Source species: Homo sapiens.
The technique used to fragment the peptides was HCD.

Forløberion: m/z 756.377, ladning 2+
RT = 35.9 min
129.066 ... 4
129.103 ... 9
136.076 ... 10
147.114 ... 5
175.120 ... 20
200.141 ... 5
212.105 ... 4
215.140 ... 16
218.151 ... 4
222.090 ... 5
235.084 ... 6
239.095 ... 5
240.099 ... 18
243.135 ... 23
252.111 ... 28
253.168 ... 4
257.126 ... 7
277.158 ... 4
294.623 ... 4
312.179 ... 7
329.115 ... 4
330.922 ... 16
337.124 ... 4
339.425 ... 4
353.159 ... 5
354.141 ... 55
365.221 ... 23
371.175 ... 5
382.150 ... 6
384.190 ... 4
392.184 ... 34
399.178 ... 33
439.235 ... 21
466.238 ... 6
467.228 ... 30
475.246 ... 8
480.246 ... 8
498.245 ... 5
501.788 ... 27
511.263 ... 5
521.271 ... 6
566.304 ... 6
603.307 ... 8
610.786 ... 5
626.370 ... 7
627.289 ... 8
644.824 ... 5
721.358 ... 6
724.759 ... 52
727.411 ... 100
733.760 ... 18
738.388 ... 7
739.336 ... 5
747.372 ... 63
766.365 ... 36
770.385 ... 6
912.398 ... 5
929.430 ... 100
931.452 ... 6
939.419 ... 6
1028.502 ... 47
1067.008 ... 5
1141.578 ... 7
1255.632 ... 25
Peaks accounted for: 175.120 y1 +R, 312.179 y2 +H, 475.246 y3 +Y, 603.307 y4 +Q, 766.365 y5 +Y, 929.430 y6 +Y, 1028.502 y7 +V, 1141.578 y8 +L, 1255.632 y9 +N, 257.126 b2 +QQ, 371.175 b3 +N, 912.398 y6-NH3, 240.099 b2-NH3, 353.159 b3-H2O, 354.141 b3-NH3, 466.238 b4-H2O, 467.228 b4-NH3, 566.304 b5-NH3, 747.372 precursor-H2O++, 136.076 Imm-Y
Proposed sequence: QQNLVYYQYHR [secure]
Theoretical neutral mass: 1510.7317 Da | Protein match: Cartilage-associated protein (CRTAP, O75718) | Residues: 332-342 | Protein's organism: Homo sapiens | Neutral mass: 1510.739 Da | Order not shown by the fragments: none